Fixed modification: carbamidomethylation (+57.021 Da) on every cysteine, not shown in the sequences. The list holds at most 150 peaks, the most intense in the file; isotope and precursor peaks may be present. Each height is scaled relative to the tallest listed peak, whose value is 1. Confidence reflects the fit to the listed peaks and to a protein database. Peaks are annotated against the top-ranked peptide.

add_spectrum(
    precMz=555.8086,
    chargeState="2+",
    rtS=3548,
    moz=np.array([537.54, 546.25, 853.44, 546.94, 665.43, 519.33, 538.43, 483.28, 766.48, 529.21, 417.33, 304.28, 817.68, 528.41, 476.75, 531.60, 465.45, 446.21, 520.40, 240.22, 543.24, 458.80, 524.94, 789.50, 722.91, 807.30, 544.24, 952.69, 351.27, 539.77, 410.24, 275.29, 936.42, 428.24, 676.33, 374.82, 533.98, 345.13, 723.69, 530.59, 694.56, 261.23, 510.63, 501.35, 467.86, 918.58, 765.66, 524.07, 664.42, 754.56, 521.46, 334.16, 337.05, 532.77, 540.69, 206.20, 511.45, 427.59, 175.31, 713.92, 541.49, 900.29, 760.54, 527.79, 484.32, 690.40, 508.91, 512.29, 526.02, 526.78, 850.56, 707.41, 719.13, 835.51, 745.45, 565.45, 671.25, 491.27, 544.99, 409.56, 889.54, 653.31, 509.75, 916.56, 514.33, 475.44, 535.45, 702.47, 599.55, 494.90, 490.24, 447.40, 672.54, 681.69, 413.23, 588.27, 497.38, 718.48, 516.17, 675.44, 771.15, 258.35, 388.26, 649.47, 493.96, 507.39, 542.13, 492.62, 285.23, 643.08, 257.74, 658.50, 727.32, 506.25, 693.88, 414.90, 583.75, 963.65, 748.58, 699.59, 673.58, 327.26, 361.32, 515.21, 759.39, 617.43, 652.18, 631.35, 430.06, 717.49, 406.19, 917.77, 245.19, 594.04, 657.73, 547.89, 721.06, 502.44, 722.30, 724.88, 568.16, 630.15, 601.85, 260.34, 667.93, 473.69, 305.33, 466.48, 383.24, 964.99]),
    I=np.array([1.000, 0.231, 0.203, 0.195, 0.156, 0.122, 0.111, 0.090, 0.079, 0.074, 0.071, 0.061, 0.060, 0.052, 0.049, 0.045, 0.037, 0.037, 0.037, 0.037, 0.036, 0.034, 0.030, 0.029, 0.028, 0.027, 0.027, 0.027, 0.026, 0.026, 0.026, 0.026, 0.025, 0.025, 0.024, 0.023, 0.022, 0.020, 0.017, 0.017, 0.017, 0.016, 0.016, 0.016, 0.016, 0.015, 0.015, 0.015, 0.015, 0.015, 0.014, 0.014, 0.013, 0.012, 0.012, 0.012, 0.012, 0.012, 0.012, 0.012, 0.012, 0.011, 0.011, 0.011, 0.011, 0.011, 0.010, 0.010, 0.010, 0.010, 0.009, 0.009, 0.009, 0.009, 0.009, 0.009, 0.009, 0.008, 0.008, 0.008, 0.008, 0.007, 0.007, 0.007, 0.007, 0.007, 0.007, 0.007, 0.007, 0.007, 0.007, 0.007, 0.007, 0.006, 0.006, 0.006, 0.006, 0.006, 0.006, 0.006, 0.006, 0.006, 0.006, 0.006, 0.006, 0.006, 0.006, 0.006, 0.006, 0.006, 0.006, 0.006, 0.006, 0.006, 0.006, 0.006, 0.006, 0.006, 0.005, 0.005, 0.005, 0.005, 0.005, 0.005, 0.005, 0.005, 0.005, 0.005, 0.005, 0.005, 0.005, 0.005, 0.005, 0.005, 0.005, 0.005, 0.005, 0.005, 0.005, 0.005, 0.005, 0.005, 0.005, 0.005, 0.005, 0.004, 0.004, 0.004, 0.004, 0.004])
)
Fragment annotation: 853.44 = y7, 546.94 = precursor-H2O^2+, 665.43 = y5, 766.48 = y6, 476.75 = y8^2+, 446.21 = b5, 240.22 = b3-H2O, 952.69 = y8, 428.24 = b5-H2O, 447.40 = b5 isotope
First choice: GTVSTLEIER(+6), 0.99
Modified residues: a heavy SILAC label on R10
Formula: C40[13C]6H81N13O18
Theoretical neutral mass: 1109.6024 Da
Share of listed intensity explained: 20%
Backbone bonds with an ion: 4 of 9
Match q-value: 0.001
Protein match: Protein BIM1 (BIM1, P40013)
Taxon: Saccharomyces cerevisiae
Precursor neutral mass: 1109.603 Da
Residues the ladder does not order: G1-T2, L6-R10

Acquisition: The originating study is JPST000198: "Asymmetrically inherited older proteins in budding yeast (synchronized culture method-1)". The sample analysed here came from Saccharomyces cerevisiae. Sample details: material: mother cells; treatment: alpha-factor synchronization; time: one cell cycle after G1 release; fraction: fraction 5. Enzyme: trypsin. Run on LTQ Orbitrap. Fragment masses are of low resolution, good to about 0.5 m/z.